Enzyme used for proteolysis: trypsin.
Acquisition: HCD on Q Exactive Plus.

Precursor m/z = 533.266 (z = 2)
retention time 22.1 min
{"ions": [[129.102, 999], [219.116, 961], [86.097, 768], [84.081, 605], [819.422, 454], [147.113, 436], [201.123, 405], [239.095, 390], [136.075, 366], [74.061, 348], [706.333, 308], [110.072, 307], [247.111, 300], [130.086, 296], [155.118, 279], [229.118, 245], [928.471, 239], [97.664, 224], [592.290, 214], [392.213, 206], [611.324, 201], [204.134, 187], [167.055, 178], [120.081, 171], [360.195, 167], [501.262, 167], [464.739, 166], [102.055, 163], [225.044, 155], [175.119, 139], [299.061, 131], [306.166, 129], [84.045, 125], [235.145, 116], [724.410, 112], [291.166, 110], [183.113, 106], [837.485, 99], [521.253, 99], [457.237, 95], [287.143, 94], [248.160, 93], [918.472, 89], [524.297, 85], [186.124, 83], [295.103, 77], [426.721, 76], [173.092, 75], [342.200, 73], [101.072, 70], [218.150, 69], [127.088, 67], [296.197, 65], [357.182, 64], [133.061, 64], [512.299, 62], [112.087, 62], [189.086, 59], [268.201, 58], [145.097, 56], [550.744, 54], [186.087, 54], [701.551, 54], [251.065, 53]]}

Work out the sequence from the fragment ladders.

The 2+ precursor ion, m/z 533.266, has neutral mass 1064.517 Da.

The y ions, taken from the C-terminus, build up from water plus a proton (19.018):
y1 147.113: +128.095 = K
y2 204.134: +57.021 = G
y3 291.166: +87.032 = S
y4 392.213: +101.047 = T
y5 521.253: +129.040 = E
y6 592.290: +71.037 = A
y7 706.333: +114.043 = N
y8 819.422: +113.089 = L/I
y9 918.472: +99.050 = V
Remaining mass between the last y ion and MH+: 147.05 = M(+15.99)

Stepping through the b ions from the N-terminus, beginning from a proton (1.007):
b2 247.111: +246.104 = maybe M(+15.99) + V; order not shown
b3 360.195: +113.084 = L/I

The matching sequence is M(ox)VLNAETSGK, which has a calculated mass of 1064.517 Da. The ladders do not distinguish L from I.

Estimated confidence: very high, 99%
Fragment ions: Imm-T 74.061 | Imm-E-H2O 84.045 | Imm-K-NH3 84.081 | Imm-L/I 86.097 | Imm-E 102.055 | y_1-H2O 129.102 | y_1-NH3 130.086 | y_1 147.113 | b_2-CH4SO 183.113 | y_2-H2O 186.124 | y_2 204.134 | a_2 219.116 | b_2 247.111 | y_3 291.166 | b_3-CH4SO 296.197 | b_3 360.195 | y_4 392.213 | p-CH4SO²⁺ 501.262 | y_5 521.253 | y_6 592.290 | y_7 706.333 | y_8 819.422 | y_9 918.472